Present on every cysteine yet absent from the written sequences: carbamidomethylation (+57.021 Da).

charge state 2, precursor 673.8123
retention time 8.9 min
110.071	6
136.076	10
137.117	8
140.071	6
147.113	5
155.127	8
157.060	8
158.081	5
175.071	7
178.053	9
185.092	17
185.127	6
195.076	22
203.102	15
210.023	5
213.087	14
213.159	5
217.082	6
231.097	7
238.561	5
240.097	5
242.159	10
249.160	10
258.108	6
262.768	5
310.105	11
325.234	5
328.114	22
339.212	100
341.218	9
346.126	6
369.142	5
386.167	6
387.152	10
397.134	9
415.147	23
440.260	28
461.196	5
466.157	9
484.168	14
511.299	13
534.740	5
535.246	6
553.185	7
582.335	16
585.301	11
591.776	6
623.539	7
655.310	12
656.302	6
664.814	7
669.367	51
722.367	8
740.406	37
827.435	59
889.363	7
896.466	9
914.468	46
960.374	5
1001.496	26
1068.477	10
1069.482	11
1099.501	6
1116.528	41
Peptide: ETDSSSASAATPSK[Label:13C(6)15N(2)]
Confidence in the match: confident, 99%
Calculated monoisotopic mass: 1345.6089 Da
Precursor mass error: +0.9 ppm
Bond coverage: 12 of 13
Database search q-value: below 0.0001
Protein match: Ubiquitin carboxyl-terminal hydrolase 14 (USP14, P54578)
Precursor neutral mass: 1345.610 Da
Stretches of unproven order: E1-T2
Assigned peaks:
* 155.127 = y1
* 242.159 = y2
* 339.212 = y3
* 440.260 = y4
* 511.299 = y5
* 582.335 = y6
* 669.367 = y7
* 740.406 = y8
* 827.435 = y9
* 914.468 = y10
* 1001.496 = y11
* 1116.528 = y12
* 231.097 = b2
* 346.126 = b3
* 137.117 = y1-H2O
* 896.466 = y10-H2O
* 1099.501 = y12-NH3
* 213.087 = b2-H2O
* 328.114 = b3-H2O
* 415.147 = b4-H2O
* 203.102 = a2
* 157.060 = int SS-H2O
* 175.071 = int SS
* 185.092 = int PS
* 217.082 = int TD

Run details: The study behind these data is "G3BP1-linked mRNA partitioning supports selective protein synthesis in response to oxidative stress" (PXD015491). The biological material was derived from Homo sapiens. Experimental condition: strain: PC-3; material: cells; extract: streptavidin pull-down of APEX-biotinylated proteins; silac mix: light empty-vector APEX control and heavy APEX-G3BP1. The digesting enzyme was trypsin. Fragmentation was carried out by HCD, with Orbitrap Fusion Lumos as the instrument.